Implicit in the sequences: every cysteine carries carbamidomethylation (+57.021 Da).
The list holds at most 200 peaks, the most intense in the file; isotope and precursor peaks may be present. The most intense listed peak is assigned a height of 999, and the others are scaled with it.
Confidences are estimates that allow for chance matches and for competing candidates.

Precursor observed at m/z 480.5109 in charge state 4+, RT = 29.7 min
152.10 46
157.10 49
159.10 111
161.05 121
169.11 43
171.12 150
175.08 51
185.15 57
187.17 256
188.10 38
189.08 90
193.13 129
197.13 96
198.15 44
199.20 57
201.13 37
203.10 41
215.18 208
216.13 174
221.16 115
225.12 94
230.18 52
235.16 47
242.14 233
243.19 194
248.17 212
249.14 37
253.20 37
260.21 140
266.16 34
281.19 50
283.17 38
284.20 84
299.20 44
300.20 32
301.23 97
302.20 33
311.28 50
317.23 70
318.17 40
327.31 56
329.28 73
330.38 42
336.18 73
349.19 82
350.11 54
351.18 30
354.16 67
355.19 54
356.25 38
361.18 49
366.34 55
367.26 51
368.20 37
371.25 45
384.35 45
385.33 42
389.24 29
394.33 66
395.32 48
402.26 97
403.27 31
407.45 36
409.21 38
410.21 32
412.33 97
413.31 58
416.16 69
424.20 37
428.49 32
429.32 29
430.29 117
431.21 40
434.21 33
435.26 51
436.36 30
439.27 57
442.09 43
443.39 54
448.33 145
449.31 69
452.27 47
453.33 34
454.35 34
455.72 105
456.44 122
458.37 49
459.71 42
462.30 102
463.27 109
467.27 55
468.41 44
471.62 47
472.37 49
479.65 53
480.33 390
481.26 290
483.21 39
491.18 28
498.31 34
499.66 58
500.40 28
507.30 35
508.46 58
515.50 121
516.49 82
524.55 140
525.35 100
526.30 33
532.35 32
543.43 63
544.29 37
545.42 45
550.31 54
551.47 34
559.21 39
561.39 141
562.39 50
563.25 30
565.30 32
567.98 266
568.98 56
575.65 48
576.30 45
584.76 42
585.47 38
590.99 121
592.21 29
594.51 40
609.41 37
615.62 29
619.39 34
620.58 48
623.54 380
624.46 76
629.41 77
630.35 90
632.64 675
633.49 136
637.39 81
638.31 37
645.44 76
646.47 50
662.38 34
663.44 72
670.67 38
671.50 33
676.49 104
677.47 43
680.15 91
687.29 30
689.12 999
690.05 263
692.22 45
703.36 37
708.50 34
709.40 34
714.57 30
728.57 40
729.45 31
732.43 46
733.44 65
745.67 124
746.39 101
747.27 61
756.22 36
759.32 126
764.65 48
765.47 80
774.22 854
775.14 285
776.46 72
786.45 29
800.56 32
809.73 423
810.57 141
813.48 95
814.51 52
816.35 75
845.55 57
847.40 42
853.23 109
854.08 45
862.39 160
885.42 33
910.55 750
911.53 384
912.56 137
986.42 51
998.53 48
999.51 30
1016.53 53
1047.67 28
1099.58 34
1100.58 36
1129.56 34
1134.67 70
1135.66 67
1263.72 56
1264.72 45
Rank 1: ITSAGLIESHPHDISITK 99%
PTMs: none
Molecular formula: C84H139N23O28
Calculated mass: 1918.0160 Da
Mass error: -0.8 ppm
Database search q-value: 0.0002
Stretches of unproven order: I1-T2, S15-I16, T17-K18
Peak annotations:
  689.12 y12++
  774.22 y14++
  910.55 y8
  632.64 y11++
  809.73 y15++
  911.53 y8 M+1
  623.54 y11-H2O++
  567.98 y10++
  187.17 a2
  248.17 y2
  215.18 b2
  448.33 y4
  561.39 y5
  524.55 y9++
  745.67 y13++
  430.29 b5
  853.23 y16++
  676.49 y6
  402.26 a5
  412.33 b5-H2O
  197.13 b2-H2O
  813.48 y7
  680.15 b13++ or y12-H2O++
  284.20 b3-H2O
  1134.67 y10
  1263.72 y11
  814.51 y7 M+1
  562.39 y5 M+1
  1264.72 y11 M+1
  677.47 y6 M+1
  431.21 b5 M+1
  1047.67 y9

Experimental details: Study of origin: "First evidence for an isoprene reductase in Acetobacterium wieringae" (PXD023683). The digestion used trypsin. Spectra were acquired by HCD fragmentation; the instrument was Orbitrap Fusion Lumos. Fragment m/z values are accurate only to about 0.5.